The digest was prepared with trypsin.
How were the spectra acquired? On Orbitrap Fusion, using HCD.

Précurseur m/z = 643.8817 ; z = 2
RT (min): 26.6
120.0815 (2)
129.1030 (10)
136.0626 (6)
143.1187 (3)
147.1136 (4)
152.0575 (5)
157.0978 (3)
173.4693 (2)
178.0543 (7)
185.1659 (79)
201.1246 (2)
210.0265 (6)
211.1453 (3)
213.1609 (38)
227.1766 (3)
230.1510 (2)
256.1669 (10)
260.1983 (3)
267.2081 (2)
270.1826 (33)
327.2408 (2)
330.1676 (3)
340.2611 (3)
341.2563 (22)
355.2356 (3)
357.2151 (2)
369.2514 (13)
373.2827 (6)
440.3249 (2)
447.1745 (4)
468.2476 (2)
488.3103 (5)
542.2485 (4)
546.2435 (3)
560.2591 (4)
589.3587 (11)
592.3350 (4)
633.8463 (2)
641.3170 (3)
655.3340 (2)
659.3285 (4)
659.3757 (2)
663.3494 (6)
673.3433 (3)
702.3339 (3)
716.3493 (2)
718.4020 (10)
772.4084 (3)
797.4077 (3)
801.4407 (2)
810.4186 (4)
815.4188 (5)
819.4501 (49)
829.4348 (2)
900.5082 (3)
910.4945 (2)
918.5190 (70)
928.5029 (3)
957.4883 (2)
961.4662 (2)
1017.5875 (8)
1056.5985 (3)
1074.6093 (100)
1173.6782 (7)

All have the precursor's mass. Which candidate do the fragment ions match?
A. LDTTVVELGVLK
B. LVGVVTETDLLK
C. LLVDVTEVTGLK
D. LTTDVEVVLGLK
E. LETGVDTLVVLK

Pick B, LVGVVTETDLLK. b and y ions matched: 5 for A, 14 for B, 4 for C, 4 for D and 6 for E.

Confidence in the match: secure, 99%
Peak labels:
  1074.61 y10
  185.17 a2
  918.52 y8
  819.45 y7
  213.16 b2
  270.18 b3
  341.26 a4
  369.25 b4
  589.36 y5
  718.40 y6
  129.10 y1-H2O
  256.17 int. VGV
  1017.59 y9
  1173.68 y11
  373.28 y3
  488.31 y4
  447.17 int. TETD
  147.11 y1
  260.20 y2
  1056.60 y10-H2O
  157.10 int. VG
  900.51 y8-H2O
  227.18 int. LL
  355.24 int. VGVV
  330.17 int. VTE
  357.22 int. GVVT
  801.44 y7-H2O
  201.12 int. VT